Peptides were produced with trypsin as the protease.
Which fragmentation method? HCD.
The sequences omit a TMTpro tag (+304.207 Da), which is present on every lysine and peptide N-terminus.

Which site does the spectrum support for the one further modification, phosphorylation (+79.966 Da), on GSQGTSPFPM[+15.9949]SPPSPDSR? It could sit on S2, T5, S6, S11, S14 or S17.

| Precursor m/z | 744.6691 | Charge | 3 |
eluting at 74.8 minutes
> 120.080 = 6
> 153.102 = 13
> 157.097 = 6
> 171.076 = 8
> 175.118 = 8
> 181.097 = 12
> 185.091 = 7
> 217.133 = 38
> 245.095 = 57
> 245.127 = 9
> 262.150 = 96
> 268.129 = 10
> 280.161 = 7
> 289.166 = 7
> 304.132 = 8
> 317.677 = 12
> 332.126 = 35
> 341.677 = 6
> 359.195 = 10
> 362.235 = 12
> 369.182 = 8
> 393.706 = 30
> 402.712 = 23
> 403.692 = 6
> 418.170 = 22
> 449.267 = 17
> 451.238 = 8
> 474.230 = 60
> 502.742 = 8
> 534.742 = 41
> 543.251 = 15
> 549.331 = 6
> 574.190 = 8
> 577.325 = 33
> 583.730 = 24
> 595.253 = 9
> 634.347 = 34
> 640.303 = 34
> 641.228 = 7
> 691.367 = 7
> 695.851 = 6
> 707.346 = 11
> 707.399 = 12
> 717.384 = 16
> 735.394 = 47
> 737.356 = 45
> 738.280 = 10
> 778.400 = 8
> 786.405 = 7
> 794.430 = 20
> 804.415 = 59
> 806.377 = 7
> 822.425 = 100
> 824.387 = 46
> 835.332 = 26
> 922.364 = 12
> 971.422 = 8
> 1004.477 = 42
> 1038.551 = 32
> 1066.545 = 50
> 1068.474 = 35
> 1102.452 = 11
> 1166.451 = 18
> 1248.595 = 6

Fits S14, not S11: y7++ at 418.170, y6 at 738.280 and y7 at 835.332. The assignment to S14 agrees with y2 at 262.150 and y4 at 474.230, while the assignment to S17 does not. Modification at S14 explains b6 at 822.425, y7 at 835.332 and b8 at 1066.545; modification at S6 does not. The answer is S14, corresponding to GSQGTSPFPM[+15.9949]SPPS[+79.9663]PDSR.

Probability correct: 0.99
Ion assignments:
mz,ion
175.12,y1
262.15,y2
474.23,y4
641.23,y5
738.28,y6
835.33,y7
418.17,y7++
922.36,y8
1166.45,y10
583.73,y10++
362.24,b1
449.27,b2
577.33,b3
634.35,b4
735.39,b5
822.43,b6
1066.55,b8
543.25,y5-H3PO4
640.30,y6-H3PO4
737.36,y7-H3PO4
369.18,y7-H3PO4++
824.39,y8-H3PO4
971.42,y9-H3PO4
1068.47,y10-H3PO4
1102.45,y10-CH4SO
534.74,y10-H3PO4++
717.38,b5-H2O
804.42,b6-H2O
549.33,a3
707.40,a5
794.43,a6
1038.55,a8
157.10,int. SP-CO
185.09,int. SP
217.13,int. PF-CO
245.10,int. PM[+15.9949]
245.13,int. PF
332.13,int. PM[+15.9949]S
574.19,int. PPS[+79.9663]PD
120.08,immonium F